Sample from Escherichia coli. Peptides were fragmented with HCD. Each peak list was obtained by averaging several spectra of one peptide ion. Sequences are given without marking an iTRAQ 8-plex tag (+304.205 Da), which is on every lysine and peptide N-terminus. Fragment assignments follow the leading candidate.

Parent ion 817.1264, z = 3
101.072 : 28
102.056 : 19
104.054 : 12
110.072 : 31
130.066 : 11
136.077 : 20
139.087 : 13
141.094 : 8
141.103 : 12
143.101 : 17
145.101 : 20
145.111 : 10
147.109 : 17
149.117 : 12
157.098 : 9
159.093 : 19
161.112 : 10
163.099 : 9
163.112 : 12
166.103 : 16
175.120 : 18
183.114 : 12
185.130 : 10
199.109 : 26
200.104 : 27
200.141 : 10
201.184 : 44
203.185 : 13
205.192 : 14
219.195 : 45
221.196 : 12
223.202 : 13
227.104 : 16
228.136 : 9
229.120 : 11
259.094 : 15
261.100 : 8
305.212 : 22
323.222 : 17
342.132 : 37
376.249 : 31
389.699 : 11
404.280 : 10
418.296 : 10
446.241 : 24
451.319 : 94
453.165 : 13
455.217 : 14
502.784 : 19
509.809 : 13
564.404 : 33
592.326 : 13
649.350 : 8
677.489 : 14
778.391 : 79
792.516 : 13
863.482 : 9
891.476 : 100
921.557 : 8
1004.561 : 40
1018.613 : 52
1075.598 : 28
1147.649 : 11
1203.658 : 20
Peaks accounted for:
mz,ion
451.319,y1 +K
564.404,y2 +I
677.489,y3 +L
792.516,y4 +D
921.557,y5 +E
1018.613,y6 +P
509.809,y6++
1147.649,y7 +E
376.249,b1 +A
592.326,b3 +SE
649.350,b4 +G
778.391,b5 +E
891.476,b6 +L
1004.561,b7 +L
1075.598,b8 +A
1203.658,b9 +Q
863.482,a6
185.130,LA internal
199.109,EP-CO internal
200.104,AQ internal
200.141,QV-CO internal
227.104,EP internal
228.136,QV internal
229.120,VE internal
342.132,PED internal
455.217,VEPE internal
101.072,imm. Q
102.056,imm. E
305.212,intact tag
Best match: ASEGELLAQVEPEDLIK
Estimated confidence: very high, 99%
Theoretical neutral mass: 2448.3573 Da
Explained intensity: 59%
Backbone bonds with an ion: 15 of 16
Order not shown by the fragments: S2-E3